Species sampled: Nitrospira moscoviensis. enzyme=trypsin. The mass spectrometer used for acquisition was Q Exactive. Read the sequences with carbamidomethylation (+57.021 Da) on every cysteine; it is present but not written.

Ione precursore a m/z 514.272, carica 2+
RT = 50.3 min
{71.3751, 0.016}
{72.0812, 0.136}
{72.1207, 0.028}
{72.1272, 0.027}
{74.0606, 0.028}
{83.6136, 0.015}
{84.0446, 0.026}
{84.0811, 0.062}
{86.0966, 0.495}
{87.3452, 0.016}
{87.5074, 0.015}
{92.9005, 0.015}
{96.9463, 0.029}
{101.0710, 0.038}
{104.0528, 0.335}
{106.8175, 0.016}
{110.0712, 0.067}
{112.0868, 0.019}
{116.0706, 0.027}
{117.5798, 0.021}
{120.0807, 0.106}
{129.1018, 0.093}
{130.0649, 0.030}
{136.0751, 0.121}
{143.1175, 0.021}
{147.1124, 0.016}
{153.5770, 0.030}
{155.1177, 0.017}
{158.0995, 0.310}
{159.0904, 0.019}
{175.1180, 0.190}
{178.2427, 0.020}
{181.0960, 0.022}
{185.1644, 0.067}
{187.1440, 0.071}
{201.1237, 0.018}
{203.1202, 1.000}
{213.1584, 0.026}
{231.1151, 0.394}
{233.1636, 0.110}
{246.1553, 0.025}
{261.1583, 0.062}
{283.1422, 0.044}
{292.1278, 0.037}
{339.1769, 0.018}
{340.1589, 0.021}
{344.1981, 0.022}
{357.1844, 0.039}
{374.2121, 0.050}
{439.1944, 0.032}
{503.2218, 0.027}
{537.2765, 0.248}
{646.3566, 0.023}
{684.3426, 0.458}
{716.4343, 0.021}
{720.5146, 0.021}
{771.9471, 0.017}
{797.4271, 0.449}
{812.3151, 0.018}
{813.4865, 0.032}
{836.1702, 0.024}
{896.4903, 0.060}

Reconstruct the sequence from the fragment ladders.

The precursor sits at m/z 514.272 with charge 2+, so the neutral mass is 1026.529 Da.

y ladder, starting at 19.018 for water plus a proton, read from the C-terminus:
y1 175.1180: +156.1002 = R
y2 246.1553: +71.0373 = A
y3 374.2121: +128.0568 = Q
y4 537.2765: +163.0644 = Y
y5 684.3426: +147.0661 = F
y6 797.4271: +113.0845 = L/I
y7 896.4903: +99.0632 = V
MH+ exceeds the last y ion by 131.05, corresponding to M

With a proton (1.007) as the starting point, the b ladder from the N-terminus reads:
b2 231.1151: +230.1078 = possibly E + T, or M + V (order not shown)
b3 344.1981: +113.0830 = L/I

The matching sequence is MVIFYQAR, which has a calculated mass of 1026.532 Da. Note that the steps do not separate L from I.

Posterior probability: 99%
Annotated peaks: 203.1202 a2 | 86.0966 Imm-L/I | 684.3426 y5 | 797.4271 y6 | 231.1151 b2 | 104.0528 Imm-M | 537.2765 y4 | 175.1180 y1 | 72.0812 Imm-V | 136.0751 Imm-Y | 233.1636 int(IF-CO) | 120.0807 Imm-F | 185.1644 int(VI-CO) | 261.1583 int(IF) | 896.4903 y7 | 374.2121 y3 | 357.1844 y3-NH3 | 101.0710 Imm-Q | 292.1278 int(YQ) | 439.1944 int(FYQ) | 84.0446 Imm-Q-NH3 | 213.1584 int(VI) | 246.1553 y2 | 344.1981 b3 | 112.0868 Imm-R-NH3